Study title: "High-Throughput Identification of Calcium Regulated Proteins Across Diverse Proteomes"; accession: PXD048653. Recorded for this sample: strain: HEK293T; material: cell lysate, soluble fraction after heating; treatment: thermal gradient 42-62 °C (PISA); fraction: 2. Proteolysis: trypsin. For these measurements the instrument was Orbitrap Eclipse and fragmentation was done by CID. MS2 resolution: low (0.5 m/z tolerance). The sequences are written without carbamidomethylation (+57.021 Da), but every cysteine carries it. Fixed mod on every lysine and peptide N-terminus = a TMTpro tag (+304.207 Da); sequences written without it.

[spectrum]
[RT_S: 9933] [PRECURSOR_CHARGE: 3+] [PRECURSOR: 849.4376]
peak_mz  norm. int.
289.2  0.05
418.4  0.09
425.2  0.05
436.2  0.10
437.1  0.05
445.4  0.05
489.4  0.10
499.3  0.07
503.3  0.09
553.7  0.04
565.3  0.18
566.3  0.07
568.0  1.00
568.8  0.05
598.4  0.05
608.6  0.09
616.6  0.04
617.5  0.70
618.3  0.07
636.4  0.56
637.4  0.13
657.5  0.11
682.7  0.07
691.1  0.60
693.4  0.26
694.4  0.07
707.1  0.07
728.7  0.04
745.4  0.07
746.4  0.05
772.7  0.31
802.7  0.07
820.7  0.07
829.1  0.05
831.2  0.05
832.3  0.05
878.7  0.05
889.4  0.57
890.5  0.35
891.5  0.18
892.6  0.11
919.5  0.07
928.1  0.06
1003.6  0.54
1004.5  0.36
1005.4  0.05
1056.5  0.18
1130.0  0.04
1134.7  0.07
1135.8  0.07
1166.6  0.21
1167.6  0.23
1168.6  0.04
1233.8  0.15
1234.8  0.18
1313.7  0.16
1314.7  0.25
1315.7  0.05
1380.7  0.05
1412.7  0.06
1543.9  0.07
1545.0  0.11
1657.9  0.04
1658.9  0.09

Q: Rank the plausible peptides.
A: IAFPSANEVFYNPVQEFNR
P(correct): 0.99

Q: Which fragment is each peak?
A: y2 at 289.2, b1 at 418.4, y3 at 436.2, y7++ at 445.4, b2 at 489.4, b7++ at 503.3, y4 at 565.3, y4 M+1 at 566.3, b8++ at 568.0, b9-H2O++ at 608.6, b9++ at 617.5, b3 at 636.4, b3 M+1 at 637.4, y10++ at 657.5, b10++ at 691.1, y5 at 693.4, y5 M+1 at 694.4, y11++ at 707.1, b11++ at 772.7, y7 at 889.4, y7 M+1 at 890.5, y8 at 1003.6, y8 M+1 at 1004.5, b8 at 1134.7, y9 at 1166.6, b9 at 1233.8, y10 at 1313.7, b10 at 1380.7, y11 at 1412.7, b11 at 1543.9, b12 at 1657.9

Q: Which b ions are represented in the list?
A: b1, b2, b3, b7, b8, b9, b10, b11 and b12.

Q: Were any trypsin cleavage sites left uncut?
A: No missed cleavages.

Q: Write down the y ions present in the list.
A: y2, y3, y4, y5, y7, y8, y9, y10 and y11.